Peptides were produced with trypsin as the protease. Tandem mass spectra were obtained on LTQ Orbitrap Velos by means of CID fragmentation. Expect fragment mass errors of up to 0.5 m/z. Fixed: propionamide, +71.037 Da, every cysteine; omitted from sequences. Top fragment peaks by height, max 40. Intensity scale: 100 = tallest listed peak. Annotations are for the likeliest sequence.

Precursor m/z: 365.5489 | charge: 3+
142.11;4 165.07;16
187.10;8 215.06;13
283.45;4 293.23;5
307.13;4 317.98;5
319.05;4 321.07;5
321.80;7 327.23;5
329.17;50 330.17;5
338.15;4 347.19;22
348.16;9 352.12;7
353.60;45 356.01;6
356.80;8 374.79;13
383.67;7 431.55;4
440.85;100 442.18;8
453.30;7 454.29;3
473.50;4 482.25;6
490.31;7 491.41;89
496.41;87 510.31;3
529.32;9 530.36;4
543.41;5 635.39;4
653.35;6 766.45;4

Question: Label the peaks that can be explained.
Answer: {"y3 +PGR": 329.17, "y3^2": 165.07, "y4 +L": 442.18, "y5 +S": 529.32, "y8^2 +THI": 440.85, "y9^2 +T": 491.41, "b4": 453.30, "b6 +IS": 653.35, "b6^2": 327.23, "b7 +L": 766.45, "b7^2": 383.67, "b7-18^2": 374.79, "a2": 187.10, "b2 or y2-17": 215.06, "y5 isotope": 530.36}

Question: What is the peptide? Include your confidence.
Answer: {"LTTHISLPGR": 0.99}

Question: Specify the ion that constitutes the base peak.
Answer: That's y8^2 at m/z 440.85, in other words the last 8 residues (THISLPGR), charge 2+.

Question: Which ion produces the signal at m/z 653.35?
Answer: The peak at m/z 653.35 comes from b6, that is, the first 6 residues (LTTHIS), charge 1+.

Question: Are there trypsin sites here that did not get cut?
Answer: No missed cleavages.

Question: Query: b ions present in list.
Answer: b4, b6 and b7.